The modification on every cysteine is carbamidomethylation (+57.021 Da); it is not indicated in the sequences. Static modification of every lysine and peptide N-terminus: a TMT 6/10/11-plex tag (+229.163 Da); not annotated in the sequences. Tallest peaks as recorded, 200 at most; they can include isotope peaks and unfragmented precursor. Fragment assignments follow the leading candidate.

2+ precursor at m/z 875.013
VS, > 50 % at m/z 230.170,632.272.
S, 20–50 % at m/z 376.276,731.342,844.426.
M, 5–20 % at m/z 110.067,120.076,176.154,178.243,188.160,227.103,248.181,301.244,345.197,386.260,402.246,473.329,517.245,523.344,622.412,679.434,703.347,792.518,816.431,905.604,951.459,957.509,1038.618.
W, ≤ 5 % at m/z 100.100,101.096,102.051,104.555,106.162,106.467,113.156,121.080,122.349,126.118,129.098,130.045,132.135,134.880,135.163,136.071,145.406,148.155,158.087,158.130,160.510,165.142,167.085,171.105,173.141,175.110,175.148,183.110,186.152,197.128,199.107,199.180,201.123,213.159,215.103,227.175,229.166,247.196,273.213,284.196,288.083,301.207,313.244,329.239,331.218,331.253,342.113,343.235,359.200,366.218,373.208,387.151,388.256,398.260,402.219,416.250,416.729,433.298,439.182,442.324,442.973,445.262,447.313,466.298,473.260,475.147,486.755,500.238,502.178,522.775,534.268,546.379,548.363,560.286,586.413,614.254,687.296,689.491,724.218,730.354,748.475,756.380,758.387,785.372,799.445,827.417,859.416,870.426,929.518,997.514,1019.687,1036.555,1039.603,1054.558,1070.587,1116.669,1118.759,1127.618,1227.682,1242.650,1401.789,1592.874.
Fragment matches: whole tag 230.170, b4 632.272, b5 731.342, b6 844.426, y1 376.276, b3 517.245, y4 679.434, y2 523.344, b7 957.509, b1 345.197, y5 792.518, y3 622.412, a6 816.431, y6 905.604, a5 703.347, b9 1127.618, b8 1070.587, internal-II-CO 199.180, b2 402.219, a7 929.518, internal-GDD 288.083, internal-GDDV 387.151, reporter ion 126.118, internal-IIG 284.196, internal-II 227.175, internal-VI 213.159, internal-DV 215.103
Sequence: DGDDVIIIGVFK
Estimated confidence: very high
Chemical formula: C75[13C]8H135N15[15N]2O23
Calculated monoisotopic mass: 1748.0126 Da
Taxon: Homo sapiens

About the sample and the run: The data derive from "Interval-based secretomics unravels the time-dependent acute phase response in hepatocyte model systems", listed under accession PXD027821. Sample source (organism): Homo sapiens. Recorded for this sample: material: secretome (cell culture supernatant). Protease used: trypsin. What were the spectra measured on? Q Exactive.